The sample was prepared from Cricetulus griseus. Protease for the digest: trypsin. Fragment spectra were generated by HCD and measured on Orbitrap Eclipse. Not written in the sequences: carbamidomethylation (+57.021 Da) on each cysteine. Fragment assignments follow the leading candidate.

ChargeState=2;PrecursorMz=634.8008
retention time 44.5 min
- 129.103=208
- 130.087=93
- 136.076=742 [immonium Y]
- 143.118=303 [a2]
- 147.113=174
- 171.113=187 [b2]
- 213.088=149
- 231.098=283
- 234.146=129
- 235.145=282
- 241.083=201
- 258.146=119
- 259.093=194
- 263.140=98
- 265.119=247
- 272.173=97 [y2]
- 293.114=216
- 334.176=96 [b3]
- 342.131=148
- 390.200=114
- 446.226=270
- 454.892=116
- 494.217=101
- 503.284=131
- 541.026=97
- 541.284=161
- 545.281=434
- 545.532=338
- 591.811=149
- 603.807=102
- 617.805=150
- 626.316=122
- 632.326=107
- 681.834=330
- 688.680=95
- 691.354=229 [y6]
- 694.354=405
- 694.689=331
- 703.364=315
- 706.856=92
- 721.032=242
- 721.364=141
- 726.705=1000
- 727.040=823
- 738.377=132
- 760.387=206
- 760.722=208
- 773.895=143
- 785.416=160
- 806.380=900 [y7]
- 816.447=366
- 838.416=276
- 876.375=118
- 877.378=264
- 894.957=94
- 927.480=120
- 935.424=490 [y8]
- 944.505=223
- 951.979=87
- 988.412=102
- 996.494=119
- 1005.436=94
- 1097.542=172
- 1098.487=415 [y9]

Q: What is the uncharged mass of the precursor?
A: The m/z less the proton mass (1.00728), all multiplied by 2, is 1267.587 Da.

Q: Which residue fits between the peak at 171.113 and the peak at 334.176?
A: They sit 163.063 apart, and that matches tyrosine (Y) (residue mass 163.063).

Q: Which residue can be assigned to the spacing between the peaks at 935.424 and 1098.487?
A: They sit 163.063 apart, and that matches tyrosine (Y) (residue mass 163.063).

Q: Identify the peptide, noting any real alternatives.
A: AVYEN[Deamidated]GFNTPR
P(correct): 0.99

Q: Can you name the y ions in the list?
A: y2, y6, y7, y8 and y9.

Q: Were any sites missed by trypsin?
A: None present.

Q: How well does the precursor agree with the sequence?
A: The m/z should be 634.7989 in theory, so the error is +2.9 ppm.

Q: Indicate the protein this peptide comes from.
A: Peroxidasin (Pxdn, G3HBI1), residues 766 to 776.